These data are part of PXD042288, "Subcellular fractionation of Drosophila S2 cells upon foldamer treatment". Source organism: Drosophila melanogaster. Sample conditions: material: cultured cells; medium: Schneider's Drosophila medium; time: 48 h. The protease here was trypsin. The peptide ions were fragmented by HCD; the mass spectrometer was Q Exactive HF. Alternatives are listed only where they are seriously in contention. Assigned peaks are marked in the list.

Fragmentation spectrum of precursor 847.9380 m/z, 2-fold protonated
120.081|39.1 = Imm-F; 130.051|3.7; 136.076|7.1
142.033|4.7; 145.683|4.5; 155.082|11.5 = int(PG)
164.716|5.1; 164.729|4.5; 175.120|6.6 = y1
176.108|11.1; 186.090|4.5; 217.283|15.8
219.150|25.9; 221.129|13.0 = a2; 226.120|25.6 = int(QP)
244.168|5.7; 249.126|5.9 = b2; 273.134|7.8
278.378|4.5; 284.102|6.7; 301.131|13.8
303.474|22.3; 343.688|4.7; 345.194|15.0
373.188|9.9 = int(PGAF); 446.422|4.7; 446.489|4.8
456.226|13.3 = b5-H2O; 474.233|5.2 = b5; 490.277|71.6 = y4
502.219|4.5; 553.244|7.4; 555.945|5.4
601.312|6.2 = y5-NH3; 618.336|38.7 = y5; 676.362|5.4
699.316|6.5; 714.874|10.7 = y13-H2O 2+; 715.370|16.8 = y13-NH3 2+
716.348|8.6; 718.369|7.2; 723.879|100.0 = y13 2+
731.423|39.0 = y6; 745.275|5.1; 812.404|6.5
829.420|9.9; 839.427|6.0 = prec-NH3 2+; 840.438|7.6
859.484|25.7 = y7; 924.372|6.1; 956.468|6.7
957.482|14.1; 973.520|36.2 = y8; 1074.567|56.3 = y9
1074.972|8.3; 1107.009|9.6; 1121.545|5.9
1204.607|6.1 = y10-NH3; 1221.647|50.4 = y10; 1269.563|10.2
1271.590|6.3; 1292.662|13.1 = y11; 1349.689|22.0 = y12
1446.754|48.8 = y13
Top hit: FTPGAFTNQIQPAFR, probability 99%
Calculated mass: 1693.8576 Da; Mass error: +2.2 ppm; Matched intensity: 68%; Bond coverage: 11 of 14; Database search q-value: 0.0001; Residues whose order the peaks leave open: F1-T2, P12-F14